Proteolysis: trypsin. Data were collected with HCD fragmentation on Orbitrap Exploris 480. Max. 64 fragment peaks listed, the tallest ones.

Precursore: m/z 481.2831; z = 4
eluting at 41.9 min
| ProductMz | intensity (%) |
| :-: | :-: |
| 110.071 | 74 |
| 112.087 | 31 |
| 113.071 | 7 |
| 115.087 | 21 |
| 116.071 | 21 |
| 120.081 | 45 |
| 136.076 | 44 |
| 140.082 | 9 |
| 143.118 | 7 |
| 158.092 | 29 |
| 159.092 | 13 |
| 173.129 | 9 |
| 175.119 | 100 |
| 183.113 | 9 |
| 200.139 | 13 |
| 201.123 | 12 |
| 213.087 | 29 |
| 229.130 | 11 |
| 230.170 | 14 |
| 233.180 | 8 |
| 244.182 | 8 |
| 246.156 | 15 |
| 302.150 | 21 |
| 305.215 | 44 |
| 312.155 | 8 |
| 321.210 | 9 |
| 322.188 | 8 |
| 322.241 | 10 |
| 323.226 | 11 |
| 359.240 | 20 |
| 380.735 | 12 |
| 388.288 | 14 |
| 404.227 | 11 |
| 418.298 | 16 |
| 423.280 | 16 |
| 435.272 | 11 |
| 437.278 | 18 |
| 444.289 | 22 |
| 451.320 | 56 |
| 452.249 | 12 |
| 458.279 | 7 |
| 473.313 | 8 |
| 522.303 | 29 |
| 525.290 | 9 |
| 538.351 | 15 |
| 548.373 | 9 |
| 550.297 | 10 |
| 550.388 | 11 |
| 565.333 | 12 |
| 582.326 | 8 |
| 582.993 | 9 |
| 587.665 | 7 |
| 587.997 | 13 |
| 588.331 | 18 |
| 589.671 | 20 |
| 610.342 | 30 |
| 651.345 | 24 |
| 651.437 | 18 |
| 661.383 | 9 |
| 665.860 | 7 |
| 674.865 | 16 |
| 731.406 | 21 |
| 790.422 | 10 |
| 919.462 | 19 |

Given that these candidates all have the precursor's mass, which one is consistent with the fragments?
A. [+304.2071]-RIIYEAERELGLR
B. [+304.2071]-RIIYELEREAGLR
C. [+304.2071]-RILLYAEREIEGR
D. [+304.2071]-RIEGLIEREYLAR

D; [+304.2071]-RIEGLIEREYLAR. Compare the matched b and y ions: 3 for A, 3 for B, 3 for C and 12 for D.

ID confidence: 99%
Fragment annotation: 175.119 y1, 246.156 y2, 359.240 y3, 522.303 y4, 651.345 y5, 404.227 y6^2+, 525.290 y8^2+, 610.342 y10^2+, 674.865 y11^2+, 731.406 y12^2+, 380.735 b4^2+, 437.278 b5^2+, 158.092 y1-NH3, 229.130 y2-NH3, 790.422 y6-NH3, 919.462 y7-NH3, 665.860 y11-H2O^2+, 112.087 Imm-R-NH3, 136.076 Imm-Y, 305.215 cleaved tag